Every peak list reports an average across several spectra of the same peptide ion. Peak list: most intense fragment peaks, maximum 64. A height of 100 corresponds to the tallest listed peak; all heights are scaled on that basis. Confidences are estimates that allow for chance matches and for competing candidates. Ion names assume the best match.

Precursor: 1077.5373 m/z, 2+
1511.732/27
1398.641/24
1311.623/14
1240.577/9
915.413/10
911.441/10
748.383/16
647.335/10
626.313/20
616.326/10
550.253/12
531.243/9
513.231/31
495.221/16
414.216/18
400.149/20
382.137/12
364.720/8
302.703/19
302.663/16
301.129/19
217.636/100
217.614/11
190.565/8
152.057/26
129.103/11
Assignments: y6 (647.335), y7 (748.383), y8 (911.441), y11 (1240.577), y12 (1311.623), y13 (1398.641), y14 (1511.732), y1-H2O (129.103), b5-NH3 (400.149), b6-NH3 (513.231), b7-NH3 (626.313)
Assignment: SGNGTLILSATNNYTGNTEVK
Est. probability: 0.90
Runners-up: none in contention
Modifications: none
Share of listed intensity explained: 39%
Cleavages seen: 7 of 20

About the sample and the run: Species of origin: Escherichia coli. Fragmentation | HCD.